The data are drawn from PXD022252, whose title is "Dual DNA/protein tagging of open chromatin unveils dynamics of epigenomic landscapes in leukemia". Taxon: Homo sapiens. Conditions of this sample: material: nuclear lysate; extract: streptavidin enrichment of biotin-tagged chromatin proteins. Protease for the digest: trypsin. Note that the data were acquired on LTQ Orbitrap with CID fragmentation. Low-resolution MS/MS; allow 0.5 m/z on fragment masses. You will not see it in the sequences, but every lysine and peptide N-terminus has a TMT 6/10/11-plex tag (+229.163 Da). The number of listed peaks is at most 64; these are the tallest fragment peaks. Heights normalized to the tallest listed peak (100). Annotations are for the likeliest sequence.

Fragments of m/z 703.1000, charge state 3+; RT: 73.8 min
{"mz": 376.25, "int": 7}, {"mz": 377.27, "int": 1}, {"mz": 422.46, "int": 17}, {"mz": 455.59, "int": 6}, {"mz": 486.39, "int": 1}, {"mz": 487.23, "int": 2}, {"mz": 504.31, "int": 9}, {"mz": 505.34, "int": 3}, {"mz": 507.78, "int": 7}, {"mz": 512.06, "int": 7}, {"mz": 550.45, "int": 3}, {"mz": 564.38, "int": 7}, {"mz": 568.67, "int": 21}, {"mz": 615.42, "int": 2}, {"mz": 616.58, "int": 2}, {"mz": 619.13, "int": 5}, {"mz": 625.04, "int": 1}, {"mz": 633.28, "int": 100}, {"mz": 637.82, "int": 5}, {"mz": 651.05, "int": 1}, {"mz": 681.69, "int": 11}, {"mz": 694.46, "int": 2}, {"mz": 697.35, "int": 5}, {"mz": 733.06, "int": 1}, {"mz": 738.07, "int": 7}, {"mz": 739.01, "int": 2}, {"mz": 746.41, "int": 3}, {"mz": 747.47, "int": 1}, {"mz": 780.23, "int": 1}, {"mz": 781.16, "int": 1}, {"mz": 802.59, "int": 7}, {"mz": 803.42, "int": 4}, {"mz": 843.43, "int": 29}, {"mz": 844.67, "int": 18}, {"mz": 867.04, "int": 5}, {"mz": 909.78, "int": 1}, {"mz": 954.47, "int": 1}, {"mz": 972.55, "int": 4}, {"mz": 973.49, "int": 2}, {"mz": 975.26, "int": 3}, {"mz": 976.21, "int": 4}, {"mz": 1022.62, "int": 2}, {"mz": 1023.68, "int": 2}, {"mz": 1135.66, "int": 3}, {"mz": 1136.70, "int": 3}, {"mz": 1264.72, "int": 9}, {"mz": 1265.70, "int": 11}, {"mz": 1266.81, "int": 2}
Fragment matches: y1 at 376.25; y2 at 504.31; y3 at 633.28; y4 at 746.41; y5 at 843.43; y5^2 at 422.46; y6 at 972.55; b7 at 1022.62; b7^2 at 512.06; b8 at 1135.66; b8^2 at 568.67; b9 at 1264.72; b10^2 at 681.69; b11^2 at 738.07; b12^2 at 802.59; y3-H2O at 615.42; y1 iso1 at 377.27; y2 iso1 at 505.34; y4 iso1 at 747.47; y6 iso1 at 973.49; b8 iso1 at 1136.70
Candidate sequences:
1. IRPALELLEPIEQK	99%
Mods: only the fixed ones
Molecular formula: C91[13C]8H169N21[15N]2O26
Precursor mass error: -1.7 ppm
Backbone bonds with an ion: 7 of 13
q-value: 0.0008
Order taken from the database: I1-L7